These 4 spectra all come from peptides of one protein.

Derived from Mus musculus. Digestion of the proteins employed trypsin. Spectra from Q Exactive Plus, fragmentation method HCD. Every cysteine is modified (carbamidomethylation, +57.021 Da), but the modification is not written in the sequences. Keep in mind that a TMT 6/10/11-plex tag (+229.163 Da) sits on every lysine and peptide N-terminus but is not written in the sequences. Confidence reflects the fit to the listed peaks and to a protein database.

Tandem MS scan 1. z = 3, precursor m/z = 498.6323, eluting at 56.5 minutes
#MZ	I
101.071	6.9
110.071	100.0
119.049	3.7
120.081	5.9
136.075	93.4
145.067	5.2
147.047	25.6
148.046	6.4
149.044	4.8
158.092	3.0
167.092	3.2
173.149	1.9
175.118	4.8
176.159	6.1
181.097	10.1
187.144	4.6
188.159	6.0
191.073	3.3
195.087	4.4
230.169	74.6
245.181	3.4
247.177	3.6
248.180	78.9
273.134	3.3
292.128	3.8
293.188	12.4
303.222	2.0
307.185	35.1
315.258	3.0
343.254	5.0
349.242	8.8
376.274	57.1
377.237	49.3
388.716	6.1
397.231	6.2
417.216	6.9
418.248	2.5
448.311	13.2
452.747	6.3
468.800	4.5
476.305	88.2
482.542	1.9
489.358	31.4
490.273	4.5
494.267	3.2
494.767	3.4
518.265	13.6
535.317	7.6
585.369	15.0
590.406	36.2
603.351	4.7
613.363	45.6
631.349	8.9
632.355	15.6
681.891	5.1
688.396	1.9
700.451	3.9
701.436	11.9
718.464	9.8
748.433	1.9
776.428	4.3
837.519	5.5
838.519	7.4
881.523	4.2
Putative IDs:
  FVHYQTLK - near certain
Explained peaks:
imm. Q	101.071
imm. H	110.071
imm. F	120.081
imm. Y	136.075
cleaved tag	230.169
y2++	245.181
internal YQ	292.128
b3++	307.185
a1	349.242
y1	376.274
b1	377.237
b4++	388.716
a2	448.311
b5++	452.747
b2	476.305
y2	489.358
b6-H2O++	494.267
b6-H2O++ isotope	494.767
a3	585.369
y3	590.406
b3	613.363
y4-H2O	700.451
y4-NH3	701.436
y4	718.464
a4	748.433
b4	776.428
y5	881.523

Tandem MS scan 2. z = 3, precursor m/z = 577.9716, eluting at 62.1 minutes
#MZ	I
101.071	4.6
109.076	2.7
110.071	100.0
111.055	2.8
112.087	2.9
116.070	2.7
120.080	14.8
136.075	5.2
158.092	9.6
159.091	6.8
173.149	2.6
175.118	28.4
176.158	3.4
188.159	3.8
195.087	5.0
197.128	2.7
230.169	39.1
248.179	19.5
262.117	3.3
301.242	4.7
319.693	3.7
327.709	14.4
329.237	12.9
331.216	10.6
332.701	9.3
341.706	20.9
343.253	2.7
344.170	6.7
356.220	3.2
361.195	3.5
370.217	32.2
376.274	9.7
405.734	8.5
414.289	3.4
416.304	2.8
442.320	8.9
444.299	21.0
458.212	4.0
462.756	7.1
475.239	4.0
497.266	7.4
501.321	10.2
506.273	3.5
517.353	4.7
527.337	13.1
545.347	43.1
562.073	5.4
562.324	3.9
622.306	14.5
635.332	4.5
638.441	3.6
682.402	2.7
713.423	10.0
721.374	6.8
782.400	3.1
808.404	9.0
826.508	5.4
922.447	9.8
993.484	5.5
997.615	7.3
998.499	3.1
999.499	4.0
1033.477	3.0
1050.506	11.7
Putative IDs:
  TLTHGANSVFNWR - near certain
Explained peaks:
imm. H	110.071
imm. R-NH3	112.087
imm. F	120.080
y1-NH3	158.092
imm. W	159.091
y1	175.118
internal HG	195.087
cleaved tag	230.169
internal FN	262.117
b1	331.216
b4-H2O++	332.701
b4++	341.706
y2-NH3	344.170
y2	361.195
b5++	370.217
b6++	405.734
a2	416.304
b2	444.299
y3-NH3	458.212
b7++	462.756
y3	475.239
b8-H2O++	497.266
b8++	506.273
a3	517.353
b3-H2O	527.337
b3	545.347
y4	622.306
b4	682.402
y5	721.374
y6	808.404
y7	922.447
y8	993.484
y9-NH3	1033.477
y9	1050.506

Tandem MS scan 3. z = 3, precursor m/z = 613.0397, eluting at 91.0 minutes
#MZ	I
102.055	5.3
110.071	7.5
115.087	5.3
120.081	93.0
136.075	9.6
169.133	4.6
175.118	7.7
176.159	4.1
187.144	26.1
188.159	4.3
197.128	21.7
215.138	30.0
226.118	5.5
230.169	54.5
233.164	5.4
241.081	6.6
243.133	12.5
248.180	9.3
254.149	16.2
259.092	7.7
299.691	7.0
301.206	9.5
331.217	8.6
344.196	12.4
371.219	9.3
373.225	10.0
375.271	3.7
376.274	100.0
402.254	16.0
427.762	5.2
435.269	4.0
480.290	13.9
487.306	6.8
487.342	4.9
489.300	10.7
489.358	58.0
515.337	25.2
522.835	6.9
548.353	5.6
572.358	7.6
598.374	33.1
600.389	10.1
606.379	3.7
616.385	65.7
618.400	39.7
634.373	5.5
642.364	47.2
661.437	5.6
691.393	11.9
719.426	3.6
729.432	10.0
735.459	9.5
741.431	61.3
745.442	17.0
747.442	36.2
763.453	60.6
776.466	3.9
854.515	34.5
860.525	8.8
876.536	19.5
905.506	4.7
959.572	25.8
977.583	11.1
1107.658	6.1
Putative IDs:
  ATLTFLTLEELK - near certain
Explained peaks:
imm. E	102.055
imm. F	120.081
internal TL-CO	187.144
internal TL-H2O	197.128
internal TL	215.138
cleaved tag	230.169
internal EE-H2O	241.081
internal LE	243.133
internal EE	259.092
b1	301.206
y1	376.274
b2	402.254
a3	487.342
y2	489.358
b3	515.337
b4-H2O	598.374
y3-H2O	600.389
b4	616.385
y3	618.400
y4-H2O	729.432
a5	735.459
b5-H2O	745.442
y4	747.442
b5	763.453
y5	860.525
b6	876.536
b7-H2O	959.572
b7	977.583

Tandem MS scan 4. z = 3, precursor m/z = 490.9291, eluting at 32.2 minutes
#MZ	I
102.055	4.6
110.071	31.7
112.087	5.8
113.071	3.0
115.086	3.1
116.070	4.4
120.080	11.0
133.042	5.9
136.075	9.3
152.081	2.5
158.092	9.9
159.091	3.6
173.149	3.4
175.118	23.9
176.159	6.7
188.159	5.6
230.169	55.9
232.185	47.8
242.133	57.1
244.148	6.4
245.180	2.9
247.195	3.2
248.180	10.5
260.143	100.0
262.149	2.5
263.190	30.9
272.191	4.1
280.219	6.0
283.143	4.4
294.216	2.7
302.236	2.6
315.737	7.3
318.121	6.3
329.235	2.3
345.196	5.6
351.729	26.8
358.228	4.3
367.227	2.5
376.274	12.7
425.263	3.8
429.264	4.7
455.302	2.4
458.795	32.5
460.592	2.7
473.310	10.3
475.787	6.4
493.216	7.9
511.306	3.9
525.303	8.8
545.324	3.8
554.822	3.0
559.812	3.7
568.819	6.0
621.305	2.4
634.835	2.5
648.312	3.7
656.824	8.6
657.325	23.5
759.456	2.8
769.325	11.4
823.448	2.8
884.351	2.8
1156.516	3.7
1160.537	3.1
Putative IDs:
  KDFEASCR - near certain
Explained peaks:
imm. E	102.055
imm. R-NH3	112.087
imm. F	120.080
imm. C(cam)	133.042
y1-NH3	158.092
y1	175.118
cleaved tag	230.169
b1++	294.216
y2-NH3	318.121
b2++	351.729
b3++	425.263
y4	493.216
b5++	525.303
b6-H2O++	559.812
b6++	568.819
y6	769.325
y7	884.351

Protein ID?
Ubiquitin-associated and SH3 domain-containing protein A (Ubash3a, Q3V3E1).

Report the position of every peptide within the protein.
FVHYQTLK (237-244), KDFEASCR (325-332), ATLTFLTLEELK (485-496), TLTHGANSVFNWR (606-618).

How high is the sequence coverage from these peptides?
Coverage 7% (41/624 residues).